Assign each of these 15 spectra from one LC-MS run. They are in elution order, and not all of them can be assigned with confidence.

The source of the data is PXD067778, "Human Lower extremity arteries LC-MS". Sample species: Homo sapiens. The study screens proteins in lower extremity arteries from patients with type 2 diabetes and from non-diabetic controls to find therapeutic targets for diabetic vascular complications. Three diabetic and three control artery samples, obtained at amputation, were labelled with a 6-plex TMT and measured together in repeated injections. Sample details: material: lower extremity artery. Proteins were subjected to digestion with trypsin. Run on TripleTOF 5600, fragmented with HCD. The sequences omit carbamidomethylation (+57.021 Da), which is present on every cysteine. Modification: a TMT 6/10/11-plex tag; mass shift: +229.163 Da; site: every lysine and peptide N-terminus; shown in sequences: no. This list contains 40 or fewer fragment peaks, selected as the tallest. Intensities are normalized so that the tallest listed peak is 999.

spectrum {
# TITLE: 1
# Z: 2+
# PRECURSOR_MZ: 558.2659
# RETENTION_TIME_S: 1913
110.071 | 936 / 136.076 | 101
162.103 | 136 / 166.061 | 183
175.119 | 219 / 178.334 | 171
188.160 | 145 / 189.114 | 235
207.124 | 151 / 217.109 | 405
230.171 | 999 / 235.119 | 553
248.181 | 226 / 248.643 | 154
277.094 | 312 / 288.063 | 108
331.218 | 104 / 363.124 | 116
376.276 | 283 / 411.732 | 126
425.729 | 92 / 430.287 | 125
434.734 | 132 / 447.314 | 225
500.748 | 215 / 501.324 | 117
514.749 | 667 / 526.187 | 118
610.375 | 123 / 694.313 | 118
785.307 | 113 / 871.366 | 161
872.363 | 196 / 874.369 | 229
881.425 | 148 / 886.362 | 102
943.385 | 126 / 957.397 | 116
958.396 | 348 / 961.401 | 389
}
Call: TVAPTECS with a sodium ion in place of a proton (+21.982 Da); the site is not settled
How sure: 25%
Also possible: other, 75%
Labelled peaks: 785.307 is y7, 331.218 is b1 +T, 430.287 is b2 +V, 501.324 is b3 +A, 230.171 is tag ion

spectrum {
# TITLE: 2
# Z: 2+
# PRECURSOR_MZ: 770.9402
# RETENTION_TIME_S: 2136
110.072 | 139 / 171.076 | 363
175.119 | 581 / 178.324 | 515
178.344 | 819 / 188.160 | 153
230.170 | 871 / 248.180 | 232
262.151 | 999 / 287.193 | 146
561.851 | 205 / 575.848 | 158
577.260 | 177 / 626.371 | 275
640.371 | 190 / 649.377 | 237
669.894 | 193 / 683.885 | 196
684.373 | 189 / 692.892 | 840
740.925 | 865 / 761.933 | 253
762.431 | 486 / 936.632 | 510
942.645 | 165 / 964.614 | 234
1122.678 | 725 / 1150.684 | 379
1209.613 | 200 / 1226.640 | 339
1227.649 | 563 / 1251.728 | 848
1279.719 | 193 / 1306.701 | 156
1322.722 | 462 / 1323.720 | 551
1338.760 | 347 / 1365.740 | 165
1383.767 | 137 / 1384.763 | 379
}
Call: KLLEGEESR and a sodium ion in place of a proton (+21.982 Da), position not fixed by the fragments
How sure: 90%
Also possible: -
Labelled peaks: 175.119 is y1 +R, 262.151 is y2 +S, 577.260 is y5 +GEE, 964.614 is b4, 1150.684 is b6 +GE, 575.848 is b6^2, 1279.719 is b7 +E, 640.371 is b7^2, 683.885 is b8^2 +S, 936.632 is a4, 1251.728 is a7, 761.933 is parent-18^2, 762.431 is parent-17^2, 230.170 is tag ion

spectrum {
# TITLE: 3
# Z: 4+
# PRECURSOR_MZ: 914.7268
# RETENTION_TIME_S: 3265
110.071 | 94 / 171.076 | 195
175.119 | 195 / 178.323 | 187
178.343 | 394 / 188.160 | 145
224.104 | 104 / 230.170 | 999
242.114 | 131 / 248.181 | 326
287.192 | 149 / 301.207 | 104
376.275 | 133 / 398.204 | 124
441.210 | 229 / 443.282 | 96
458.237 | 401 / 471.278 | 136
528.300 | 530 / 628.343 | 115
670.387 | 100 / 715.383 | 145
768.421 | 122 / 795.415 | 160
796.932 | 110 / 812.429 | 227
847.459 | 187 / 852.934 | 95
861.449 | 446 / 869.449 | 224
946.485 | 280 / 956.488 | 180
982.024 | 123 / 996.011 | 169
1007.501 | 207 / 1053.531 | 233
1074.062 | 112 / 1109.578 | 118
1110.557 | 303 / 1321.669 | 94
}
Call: GPSGPP(ox)GPDGNKGEP(ox)GVVGAVGTAGPSGPSGLPGER
How sure: 70%
Also possible: other, 30%
Labelled peaks: 175.119 is y1 +R, 458.237 is y4 +PGE, 628.343 is y6 +GL, 715.383 is y7 +S, 812.429 is y8 +P, 869.449 is y9 +G, 956.488 is y10 +S, 1053.531 is y11 +P, 1110.557 is y12 +G, 287.192 is b1 +G, 471.278 is b3 +PS, 528.300 is b4 +G, 795.415 is b7 +PP(ox)G, 1007.501 is b9 +PD, 768.421 is b12^2 +GNK, 796.932 is b13^2 +G, 861.449 is b14^2 +E, 946.485 is b16^2 +P(ox)G, 996.011 is b17^2 +V, 1074.062 is b19^2 +VG, 1109.578 is b20^2 +A, 441.210 is y4-17, 398.204 is y8-17^2, 852.934 is b14-17^2, 443.282 is a3, 171.076 is int. P(ox)G, 224.104 is int. PSG-18, 242.114 is int. PSG, 230.170 is tag ion

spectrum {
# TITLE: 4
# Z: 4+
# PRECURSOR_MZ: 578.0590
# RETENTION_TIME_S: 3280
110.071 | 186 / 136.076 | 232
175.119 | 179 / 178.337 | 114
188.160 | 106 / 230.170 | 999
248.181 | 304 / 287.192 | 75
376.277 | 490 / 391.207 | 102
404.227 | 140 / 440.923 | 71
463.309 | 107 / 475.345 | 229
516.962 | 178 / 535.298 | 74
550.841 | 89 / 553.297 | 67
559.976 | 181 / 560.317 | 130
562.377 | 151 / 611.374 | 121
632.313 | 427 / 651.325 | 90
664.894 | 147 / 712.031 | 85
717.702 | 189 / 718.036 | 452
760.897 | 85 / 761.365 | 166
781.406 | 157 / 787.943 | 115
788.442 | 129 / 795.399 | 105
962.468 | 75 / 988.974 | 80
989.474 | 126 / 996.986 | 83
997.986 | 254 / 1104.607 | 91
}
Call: no reliable match

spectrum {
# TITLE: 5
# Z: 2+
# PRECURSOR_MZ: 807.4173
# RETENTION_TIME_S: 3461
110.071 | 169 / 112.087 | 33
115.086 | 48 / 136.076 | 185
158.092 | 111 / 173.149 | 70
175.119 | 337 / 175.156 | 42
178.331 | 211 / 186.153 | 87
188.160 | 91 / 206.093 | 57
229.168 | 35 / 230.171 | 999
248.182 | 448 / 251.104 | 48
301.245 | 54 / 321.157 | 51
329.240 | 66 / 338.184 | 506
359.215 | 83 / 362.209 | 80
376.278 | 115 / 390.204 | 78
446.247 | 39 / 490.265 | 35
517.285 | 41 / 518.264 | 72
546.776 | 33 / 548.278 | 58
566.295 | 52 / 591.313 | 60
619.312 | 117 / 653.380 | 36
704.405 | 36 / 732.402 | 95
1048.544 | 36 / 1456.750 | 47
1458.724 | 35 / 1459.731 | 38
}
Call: CQTLVTDIDYR as its M+1 isotope
How sure: 99%
Also possible: -
PTMs: only the fixed ones; Chemical formula: C66[13C]4H114N17[15N]O23S; Calculated mass: 1611.8129 Da; Share of listed intensity explained: 60%; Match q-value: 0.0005; Order not fixed by the main ion series: V5-D7, I8-D9
Labelled peaks: 175.119 is y1 +R, 338.184 is y2 +Y, 566.295 is y4 +ID, 390.204 is b1 +C, 518.264 is b2 +Q, 619.312 is b3 +T, 732.402 is b4 +L, 158.092 is y1-17, 321.157 is y2-17, 548.278 is y4-18, 362.209 is a1, 490.265 is a2, 591.313 is a3, 704.405 is a4, 112.087 is imm R-17, 136.076 is imm Y, 230.171 is tag ion

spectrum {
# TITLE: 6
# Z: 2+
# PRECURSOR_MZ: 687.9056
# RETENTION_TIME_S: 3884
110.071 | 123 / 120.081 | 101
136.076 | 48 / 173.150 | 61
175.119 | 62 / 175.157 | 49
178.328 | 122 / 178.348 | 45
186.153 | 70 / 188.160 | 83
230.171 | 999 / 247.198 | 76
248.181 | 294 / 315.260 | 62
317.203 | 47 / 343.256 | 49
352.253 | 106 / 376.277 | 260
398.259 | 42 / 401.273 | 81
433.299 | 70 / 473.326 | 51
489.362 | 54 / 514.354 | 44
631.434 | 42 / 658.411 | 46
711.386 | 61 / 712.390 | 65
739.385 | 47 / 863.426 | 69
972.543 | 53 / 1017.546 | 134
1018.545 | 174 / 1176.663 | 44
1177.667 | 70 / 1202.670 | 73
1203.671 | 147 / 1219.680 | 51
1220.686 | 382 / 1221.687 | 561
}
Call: SLGTELFK + a sodium ion in place of a proton (+21.982 Da) (site open)
How sure: 40%
Also possible: other, 60%
Labelled peaks: 376.277 is y1 +K, 317.203 is b1 +S, 739.385 is b5, 711.386 is a5, 120.081 is imm F, 230.171 is tag ion

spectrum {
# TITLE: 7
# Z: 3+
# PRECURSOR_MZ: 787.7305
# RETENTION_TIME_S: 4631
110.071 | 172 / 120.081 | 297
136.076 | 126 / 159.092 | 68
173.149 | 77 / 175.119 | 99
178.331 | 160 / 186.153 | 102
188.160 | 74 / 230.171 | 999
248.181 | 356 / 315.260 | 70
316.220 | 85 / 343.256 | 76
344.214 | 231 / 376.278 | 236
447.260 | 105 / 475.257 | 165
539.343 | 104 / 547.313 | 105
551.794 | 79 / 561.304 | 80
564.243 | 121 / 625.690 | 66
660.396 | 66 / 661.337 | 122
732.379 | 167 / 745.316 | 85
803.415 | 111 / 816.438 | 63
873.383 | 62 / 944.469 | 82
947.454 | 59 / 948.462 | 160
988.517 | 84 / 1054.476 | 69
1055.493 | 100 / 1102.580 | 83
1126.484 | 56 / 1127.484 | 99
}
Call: no confident match

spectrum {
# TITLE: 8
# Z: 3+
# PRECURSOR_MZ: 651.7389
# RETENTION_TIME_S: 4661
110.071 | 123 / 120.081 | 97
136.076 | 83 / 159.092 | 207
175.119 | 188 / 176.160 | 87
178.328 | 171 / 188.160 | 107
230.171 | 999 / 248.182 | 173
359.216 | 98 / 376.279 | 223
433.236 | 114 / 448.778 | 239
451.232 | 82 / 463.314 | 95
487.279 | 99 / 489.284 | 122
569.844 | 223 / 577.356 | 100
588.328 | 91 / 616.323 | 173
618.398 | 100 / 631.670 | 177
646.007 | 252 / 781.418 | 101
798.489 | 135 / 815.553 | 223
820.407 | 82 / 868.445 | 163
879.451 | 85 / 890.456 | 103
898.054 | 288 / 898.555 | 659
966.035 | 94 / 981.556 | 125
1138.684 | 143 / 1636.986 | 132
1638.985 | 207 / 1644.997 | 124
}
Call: LKDLEALLNSK + a sodium ion in place of a proton (+21.982 Da) (site open)
How sure: 40%
Also possible: other, 60%
Labelled peaks: 376.279 is y1 +K, 463.314 is y2 +S, 577.356 is y3 +N, 1138.684 is y8, 569.844 is y8^2, 815.553 is b3 +LKD, 230.171 is tag ion

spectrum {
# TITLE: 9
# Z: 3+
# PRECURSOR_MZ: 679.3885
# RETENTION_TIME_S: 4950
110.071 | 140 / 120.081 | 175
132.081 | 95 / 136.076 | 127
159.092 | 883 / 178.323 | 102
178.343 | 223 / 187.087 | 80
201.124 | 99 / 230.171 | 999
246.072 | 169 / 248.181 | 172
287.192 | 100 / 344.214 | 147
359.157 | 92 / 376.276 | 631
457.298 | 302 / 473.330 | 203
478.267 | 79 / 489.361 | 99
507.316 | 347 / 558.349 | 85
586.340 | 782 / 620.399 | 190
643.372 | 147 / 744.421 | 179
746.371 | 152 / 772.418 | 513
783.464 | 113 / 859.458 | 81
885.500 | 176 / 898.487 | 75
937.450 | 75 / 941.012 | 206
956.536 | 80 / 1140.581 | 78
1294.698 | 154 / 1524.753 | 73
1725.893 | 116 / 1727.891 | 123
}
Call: GIGWVPIESLEVEK with a sodium ion in place of a proton (+21.982 Da) (unlocalised)
How sure: 40%
Also possible: other, 60%
Labelled peaks: 376.276 is y1 +K, 478.267 is y6^2, 1294.698 is y9 +PIE, 287.192 is b1 +G, 457.298 is b3 +IG, 643.372 is b4 +W, 159.092 is imm W, 230.171 is tag ion

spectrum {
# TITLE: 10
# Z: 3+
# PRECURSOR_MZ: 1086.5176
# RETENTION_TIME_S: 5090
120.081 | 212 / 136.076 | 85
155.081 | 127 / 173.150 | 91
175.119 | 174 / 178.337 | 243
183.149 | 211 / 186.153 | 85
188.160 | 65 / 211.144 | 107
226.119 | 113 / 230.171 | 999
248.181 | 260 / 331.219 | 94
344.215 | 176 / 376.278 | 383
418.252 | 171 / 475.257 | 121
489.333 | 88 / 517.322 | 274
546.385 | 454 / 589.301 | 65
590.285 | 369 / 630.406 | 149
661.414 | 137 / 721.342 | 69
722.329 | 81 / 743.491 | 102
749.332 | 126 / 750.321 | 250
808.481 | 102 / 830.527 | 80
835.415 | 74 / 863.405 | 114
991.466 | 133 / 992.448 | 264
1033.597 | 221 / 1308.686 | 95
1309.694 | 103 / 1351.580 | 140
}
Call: NMN(deam)CIEMGGNPLENSGFEPGAFDGLK
How sure: 95%
Also possible: -
PTMs: deamidation on N3; Chemical formula: C134[13C]8H219N33[15N]2O46S3; Calculated mass: 3256.5245 Da; Precursor mass error: +2.0 ppm; Share of listed intensity explained: 64%; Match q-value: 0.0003; Order not fixed by the main ion series: M7-N10, P11-G16, F17-E18, P19-A21, G24-L25
Labelled peaks: 376.278 is y1 +K, 546.385 is y3 +GL, 661.414 is y4 +D, 808.481 is y5 +F, 1033.597 is y8 +PGA, 1309.694 is y10 +FE, 344.215 is b1 +N, 475.257 is b2 +M, 590.285 is b3 +N(deam), 750.321 is b4 +C, 863.405 is b5 +I, 992.448 is b6 +E, 1351.580 is b10, 155.081 is int. PG, 183.149 is int. PL-28, 211.144 is int. PL, 226.119 is int. PGA, 120.081 is imm F, 230.171 is tag ion

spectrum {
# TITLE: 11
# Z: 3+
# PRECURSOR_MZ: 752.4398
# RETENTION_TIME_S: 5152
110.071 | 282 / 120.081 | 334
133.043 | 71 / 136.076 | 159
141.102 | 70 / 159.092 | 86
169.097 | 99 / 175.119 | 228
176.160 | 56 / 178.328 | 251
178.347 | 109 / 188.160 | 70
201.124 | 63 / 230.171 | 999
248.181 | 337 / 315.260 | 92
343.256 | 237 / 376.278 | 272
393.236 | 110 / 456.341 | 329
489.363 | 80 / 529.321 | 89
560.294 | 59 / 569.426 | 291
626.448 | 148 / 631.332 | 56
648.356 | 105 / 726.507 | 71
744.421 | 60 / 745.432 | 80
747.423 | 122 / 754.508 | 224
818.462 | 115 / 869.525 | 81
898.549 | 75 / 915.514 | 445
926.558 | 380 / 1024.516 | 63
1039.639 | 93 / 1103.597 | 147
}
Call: LIIGQN(deam)GILSTPAVSCIIR
How sure: 98%
Also possible: -
PTMs: deamidation on N6; Chemical formula: C97[13C]4H176N25[15N]O29S; Calculated mass: 2254.2922 Da; Precursor mass error: +2.4 ppm; Share of listed intensity explained: 62%; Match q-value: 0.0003; Order not fixed by the main ion series: N6-G7, S10-T11, S15-I18
Labelled peaks: 175.119 is y1 +R, 648.356 is y5, 747.423 is y6 +V, 818.462 is y7 +A, 915.514 is y8 +P, 1103.597 is y10 +ST, 343.256 is b1 +L, 456.341 is b2 +I, 569.426 is b3 +I, 626.448 is b4 +G, 754.508 is b5 +Q, 926.558 is b7 +N(deam)G, 1039.639 is b8 +I, 631.332 is y5-17, 315.260 is a1, 726.507 is a5, 141.102 is int. PA-28, 169.097 is int. PA, 201.124 is int. LS, 133.043 is imm C(cam), 230.171 is tag ion

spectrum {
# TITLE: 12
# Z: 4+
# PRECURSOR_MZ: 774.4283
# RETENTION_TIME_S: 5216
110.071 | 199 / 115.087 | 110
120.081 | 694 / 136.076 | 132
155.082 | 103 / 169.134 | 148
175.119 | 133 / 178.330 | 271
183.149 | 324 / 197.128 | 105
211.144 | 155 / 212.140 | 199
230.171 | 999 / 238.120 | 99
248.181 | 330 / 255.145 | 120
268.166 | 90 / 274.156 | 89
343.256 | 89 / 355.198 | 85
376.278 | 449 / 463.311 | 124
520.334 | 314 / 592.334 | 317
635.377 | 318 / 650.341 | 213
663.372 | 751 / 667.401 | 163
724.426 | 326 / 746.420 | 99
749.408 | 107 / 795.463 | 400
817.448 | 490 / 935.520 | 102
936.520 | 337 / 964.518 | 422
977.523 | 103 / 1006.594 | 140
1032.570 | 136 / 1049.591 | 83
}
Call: TFGGAPGFPLGSPLSSPVFPRAGFGSK as its M+1 isotope
How sure: 90%
Also possible: -
PTMs: only the fixed ones; Chemical formula: C140[13C]8H223N33[15N]2O37; Calculated mass: 3092.6853 Da; Share of listed intensity explained: 72%; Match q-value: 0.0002; Order not fixed by the main ion series: T1-G4, P6-G7, P9-R21
Labelled peaks: 376.278 is y1 +K, 463.311 is y2 +S, 520.334 is y3 +G, 667.401 is y4 +F, 724.426 is y5 +G, 795.463 is y6 +A, 592.334 is b4, 663.372 is b5 +A, 817.448 is b7 +PG, 964.518 is b8 +F, 635.377 is a5, 936.520 is a8, 155.082 is int. PG, 169.134 is int. PV-28, 183.149 is int. PL-28, 197.128 is int. PV, 211.144 is int. PL, 268.166 is int. PLG, 355.198 is int. PLGS, 120.081 is imm F, 230.171 is tag ion

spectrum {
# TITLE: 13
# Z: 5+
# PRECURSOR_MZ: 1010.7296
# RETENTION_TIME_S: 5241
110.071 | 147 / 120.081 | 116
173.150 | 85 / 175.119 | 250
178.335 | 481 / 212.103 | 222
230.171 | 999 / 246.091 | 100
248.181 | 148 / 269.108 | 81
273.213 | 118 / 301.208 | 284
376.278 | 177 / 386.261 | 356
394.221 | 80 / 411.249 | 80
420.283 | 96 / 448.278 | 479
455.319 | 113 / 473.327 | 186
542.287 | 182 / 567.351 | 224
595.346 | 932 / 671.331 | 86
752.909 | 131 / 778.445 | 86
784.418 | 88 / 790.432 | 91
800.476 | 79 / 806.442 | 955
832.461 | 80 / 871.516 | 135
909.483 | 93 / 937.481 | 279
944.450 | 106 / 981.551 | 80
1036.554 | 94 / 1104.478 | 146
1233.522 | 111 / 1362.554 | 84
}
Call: AFFPNMVNMIVLDKDLGIPKPFGPQVEEECCLEMHVR as its M+2 isotope
How sure: 85%
Also possible: other, 15%
PTMs: only the fixed ones; Chemical formula: C218[13C]12H363N52[15N]3O61S5; Calculated mass: 5046.5911 Da; Share of listed intensity explained: 77%; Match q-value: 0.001; Order not fixed by the main ion series: P4-N5, N8-E27, H35-V36
Labelled peaks: 175.119 is y1 +R, 411.249 is y3 +HV, 542.287 is y4 +M, 671.331 is y5 +E, 784.418 is y6 +L, 944.450 is y7 +C, 1104.478 is y8 +C, 1233.522 is y9 +E, 1362.554 is y10 +E, 301.208 is b1 +A, 448.278 is b2 +F, 595.346 is b3 +F, 806.442 is b5 +PN, 937.481 is b6 +M, 1036.554 is b7 +V, 394.221 is y3-17, 273.213 is a1, 420.283 is a2, 567.351 is a3, 778.445 is a5, 909.483 is a6, 212.103 is int. PN, 246.091 is int. NM, 269.108 is int. MH, 455.319 is int. PK, 110.071 is imm H, 120.081 is imm F, 230.171 is tag ion

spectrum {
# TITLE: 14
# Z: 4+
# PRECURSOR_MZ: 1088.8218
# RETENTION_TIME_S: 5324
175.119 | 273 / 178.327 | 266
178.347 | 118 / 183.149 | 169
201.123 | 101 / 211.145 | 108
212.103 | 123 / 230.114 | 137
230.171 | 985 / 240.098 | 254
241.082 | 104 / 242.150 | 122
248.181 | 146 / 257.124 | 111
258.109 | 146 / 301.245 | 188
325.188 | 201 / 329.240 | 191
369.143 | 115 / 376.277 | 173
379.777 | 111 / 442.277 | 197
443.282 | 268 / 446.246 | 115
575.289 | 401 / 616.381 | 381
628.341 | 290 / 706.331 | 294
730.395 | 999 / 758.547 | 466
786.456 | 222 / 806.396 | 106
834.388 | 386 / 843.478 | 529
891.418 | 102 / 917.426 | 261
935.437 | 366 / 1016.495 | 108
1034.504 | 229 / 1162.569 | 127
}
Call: SEEMQTVQQEQLLQETQALQQSFLSEKDSLLQR as its M+1 isotope
How sure: 85%
Also possible: other, 15%
PTMs: only the fixed ones; Chemical formula: C180[13C]8H310N48[15N]2O65S; Calculated mass: 4350.2419 Da; Share of listed intensity explained: 40%; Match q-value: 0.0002; Order not fixed by the main ion series: S1-E2, Q9-D28, S29-Q32
Labelled peaks: 175.119 is y1 +R, 616.381 is y5, 446.246 is b2 +SE, 575.289 is b3 +E, 706.331 is b4 +M, 834.388 is b5 +Q, 935.437 is b6 +T, 1034.504 is b7 +V, 1162.569 is b8 +Q, 917.426 is b6-18, 1016.495 is b7-18, 806.396 is a5, 230.171 is tag ion

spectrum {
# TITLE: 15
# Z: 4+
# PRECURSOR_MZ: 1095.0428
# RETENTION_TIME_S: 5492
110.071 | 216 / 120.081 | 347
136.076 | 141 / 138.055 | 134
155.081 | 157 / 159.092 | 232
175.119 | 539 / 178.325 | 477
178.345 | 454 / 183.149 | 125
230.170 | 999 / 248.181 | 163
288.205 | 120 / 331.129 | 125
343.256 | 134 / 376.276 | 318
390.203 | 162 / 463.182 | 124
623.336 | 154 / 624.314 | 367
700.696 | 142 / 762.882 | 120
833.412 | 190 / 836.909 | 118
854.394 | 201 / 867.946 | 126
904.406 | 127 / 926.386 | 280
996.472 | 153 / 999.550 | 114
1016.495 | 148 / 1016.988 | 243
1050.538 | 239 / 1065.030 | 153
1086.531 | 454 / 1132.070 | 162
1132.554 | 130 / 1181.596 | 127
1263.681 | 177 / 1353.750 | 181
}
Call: CPHPLTFDVNNPLHLDYVMAAANLFAQTYGLTGSQDR as its M+1 isotope
How sure: 75%
Also possible: CPHPLTFDVNNPLHLDYVMAAAN(deam)LFAQTYGLTGSQDR, 10%; other, 15%
A deamidated peptide is hard to tell from a heavier isotope of the unmodified one.
Labelled peaks under the best match: 175.119 is y1 +R, 833.412 is y8, 996.472 is y9 +Y, 390.203 is b1 +C, 624.314 is b3 +PH, 762.882 is b11^2, 867.946 is b13^2 +PL, 1050.538 is b16^2 +HLD, 700.696 is b16^3, 1132.070 is b17^2 +Y, 1181.596 is b18^2 +V, 110.071 is imm H, 120.081 is imm F, 136.076 is imm Y, 230.170 is tag ion